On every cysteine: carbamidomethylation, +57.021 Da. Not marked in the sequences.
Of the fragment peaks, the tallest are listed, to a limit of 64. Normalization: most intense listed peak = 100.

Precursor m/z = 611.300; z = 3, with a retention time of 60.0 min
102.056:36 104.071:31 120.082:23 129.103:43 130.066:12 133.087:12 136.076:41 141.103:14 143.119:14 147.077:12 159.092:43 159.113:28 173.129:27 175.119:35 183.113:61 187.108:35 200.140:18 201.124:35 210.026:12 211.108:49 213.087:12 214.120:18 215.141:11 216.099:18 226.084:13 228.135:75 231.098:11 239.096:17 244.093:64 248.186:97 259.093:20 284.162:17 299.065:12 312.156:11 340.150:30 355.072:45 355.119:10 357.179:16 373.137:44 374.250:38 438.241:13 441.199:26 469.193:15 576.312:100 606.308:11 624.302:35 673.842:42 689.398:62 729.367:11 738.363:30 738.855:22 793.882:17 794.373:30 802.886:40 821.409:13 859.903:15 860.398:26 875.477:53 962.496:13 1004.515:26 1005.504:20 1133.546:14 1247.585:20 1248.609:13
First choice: LNEEVNEEWISDKAR (0.99)
Modifications: none | Monoisotopic mass: 1830.8748 Da | Matched intensity: 66% | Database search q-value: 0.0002 | Organism: Marchantia polymorpha | Residues whose order the peaks leave open: S11-D12
Fragment matches: 102.056 imm(E), 159.092 imm(W), 173.129 internal-IS-CO, 175.119 y1, 183.113 internal-IS-H2O, 200.140 a2, 201.124 internal-IS, 211.108 b2-NH3, 214.120 internal-VN, 216.099 internal-NE-CO, 226.084 internal-NE-H2O, 228.135 b2, 231.098 internal-EE-CO, 244.093 internal-NE, 259.093 internal-EE, 340.150 b3-NH3, 357.179 b3, 373.137 internal-NEE, 374.250 y3, 438.241 y7^2, 469.193 b4-NH3, 576.312 y5, 624.302 y10^2, 673.842 y11^2, 689.398 y6, 729.367 y12-H2O^2, 738.363 y12^2, 793.882 b13^2, 794.373 y13-NH3^2, 802.886 y13^2, 859.903 y14^2, 860.398 y14^2 iso1, 875.477 y7, 1004.515 y8, 1133.546 y9, 1247.585 y10

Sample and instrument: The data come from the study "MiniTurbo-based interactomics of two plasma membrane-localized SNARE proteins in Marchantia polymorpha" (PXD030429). The origin of the sample is Marchantia polymorpha. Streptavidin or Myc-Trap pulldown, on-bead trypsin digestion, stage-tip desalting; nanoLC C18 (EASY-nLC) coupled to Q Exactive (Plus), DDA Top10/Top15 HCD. Proteins were digested with trypsin. Instrument = Q Exactive; fragmentation = HCD.